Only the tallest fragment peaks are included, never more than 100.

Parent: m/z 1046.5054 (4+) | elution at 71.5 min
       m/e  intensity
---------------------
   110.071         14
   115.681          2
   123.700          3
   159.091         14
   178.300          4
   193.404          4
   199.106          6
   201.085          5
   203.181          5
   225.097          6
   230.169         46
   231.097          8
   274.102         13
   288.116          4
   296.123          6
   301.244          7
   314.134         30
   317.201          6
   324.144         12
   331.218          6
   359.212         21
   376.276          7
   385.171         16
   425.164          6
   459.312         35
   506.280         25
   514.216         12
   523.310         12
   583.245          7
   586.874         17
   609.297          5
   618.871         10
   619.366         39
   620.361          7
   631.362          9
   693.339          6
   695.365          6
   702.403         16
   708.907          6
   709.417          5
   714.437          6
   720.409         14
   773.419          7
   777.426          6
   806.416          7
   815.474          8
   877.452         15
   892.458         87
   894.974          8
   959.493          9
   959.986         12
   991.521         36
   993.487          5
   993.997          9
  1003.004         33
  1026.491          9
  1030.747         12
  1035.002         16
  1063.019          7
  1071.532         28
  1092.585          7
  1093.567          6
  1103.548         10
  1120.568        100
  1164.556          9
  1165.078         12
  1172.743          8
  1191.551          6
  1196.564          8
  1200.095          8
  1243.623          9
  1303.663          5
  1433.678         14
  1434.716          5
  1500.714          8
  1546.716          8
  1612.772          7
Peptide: (+229.16)-EFITGDVEPTDAESAWHSENEEEDK(+229.16)LAGDM(+15.99)K(+229.16)
Reliability: firm
PTMs: a TMT 6/10/11-plex tag on the N-terminus, a TMT 6/10/11-plex tag on K25, oxidation on M30 and a TMT 6/10/11-plex tag on K31 | Chemical formula: C171[13C]12H279N40[15N]3O66S | Calculated mass: 4181.9832 Da | Explained intensity: 74% | Backbone bonds with an ion: 16 of 30 | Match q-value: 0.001 | Protein match: Nucleosome assembly protein 1-like 4 (Nap1l4, Q78ZA7) | Location: 108-138 | Species: Mus musculus | Observed mass: 4181.992 Da | Residues whose order the peaks leave open: P9-D11, A12-A15, S18-D24, K25-A27, G28-D29
Annotated peaks:
110.071,immonium H
159.091,immonium W
199.106,internal PT
201.085,internal AE
225.097,internal HS
230.169,cleaved tag
274.102,internal TGD
288.116,internal TDA
296.123,internal PTD-H2O
314.134,internal PTD
324.144,internal WH
331.218,a(1)
359.212,b(1)
376.276,y(1)
385.171,internal PTDA
459.312,y(2)-CH4SO
506.280,b(2)
514.216,internal PTDAE
523.310,y(2)
586.874,y(7)-CH4SO++
618.871,y(7)++
619.366,b(3)
631.362,y(4)-CH4SO
695.365,y(4)
702.403,b(4)-H2O
720.409,b(4)
777.426,b(5)
815.474,y(6)-CH4SO
892.458,b(6)
991.521,b(7)
1003.004,y(14)-CH4SO++
1026.491,y(14)-NH3++
1035.002,y(14)++
1071.532,y(15)-CH4SO++
1103.548,y(15)++
1120.568,b(8)
1172.743,y(7)-CH4SO
1196.564,y(16)++
1433.678,b(11)

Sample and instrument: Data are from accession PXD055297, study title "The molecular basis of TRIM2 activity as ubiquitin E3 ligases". Organisms in this study: Homo sapiens and Mus musculus. Recorded for this sample: method: TMT isobaric labelling, high pH reversed-phase fractionation, nanoLC-MS/MS DDA; fraction: fraction 7. The protease used was trypsin. Peptide fragmentation: HCD.